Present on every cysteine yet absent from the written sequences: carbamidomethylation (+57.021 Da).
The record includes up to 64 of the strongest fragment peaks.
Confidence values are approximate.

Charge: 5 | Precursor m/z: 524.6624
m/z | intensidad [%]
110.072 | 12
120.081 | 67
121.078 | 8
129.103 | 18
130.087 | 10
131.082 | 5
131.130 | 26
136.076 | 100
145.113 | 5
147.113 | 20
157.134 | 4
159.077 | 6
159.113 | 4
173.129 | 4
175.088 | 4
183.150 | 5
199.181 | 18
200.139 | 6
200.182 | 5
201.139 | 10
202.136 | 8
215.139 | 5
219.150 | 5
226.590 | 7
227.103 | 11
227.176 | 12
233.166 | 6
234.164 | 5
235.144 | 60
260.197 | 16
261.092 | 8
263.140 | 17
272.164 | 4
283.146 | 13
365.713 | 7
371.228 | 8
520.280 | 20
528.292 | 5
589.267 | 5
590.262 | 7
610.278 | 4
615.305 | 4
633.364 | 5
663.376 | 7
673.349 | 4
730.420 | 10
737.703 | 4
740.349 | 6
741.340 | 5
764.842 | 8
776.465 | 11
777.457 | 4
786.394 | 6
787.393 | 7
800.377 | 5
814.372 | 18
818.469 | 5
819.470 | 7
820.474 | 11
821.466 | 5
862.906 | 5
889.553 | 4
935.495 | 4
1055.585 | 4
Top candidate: YVFYSIHNCDKHPEVPLMEIK
ID confidence: 90%
Molecular formula: C120H179N29O33S2
Theoretical neutral mass: 2618.2662 Da
Precursor error: +3.6 ppm
Share of listed intensity explained: 56%
Cleavages seen: 7 of 20
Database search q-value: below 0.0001
Neutral mass: 2618.276 Da
Assigned peaks:
147.113  y1
260.197  y2
520.280  y4
633.364  y5
730.420  y6
365.713  y6(2+)
1055.585  y9
528.292  y9(2+)
786.394  y19(3+)
263.140  b2
129.103  y1-H2O
130.087  y1-NH3
371.228  y3-H2O
235.144  a2
227.103  int. PE
261.092  int. ME
110.072  imm H
120.081  imm F
136.076  imm Y

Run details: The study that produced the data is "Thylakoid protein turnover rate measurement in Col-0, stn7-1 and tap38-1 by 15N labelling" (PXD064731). Species: Arabidopsis thaliana. The sample: strain: Col-0; genotype: wild type; treatment: 15N metabolic labelling. For digestion, trypsin was used. Instrument = Orbitrap Exploris 240; fragmentation = HCD.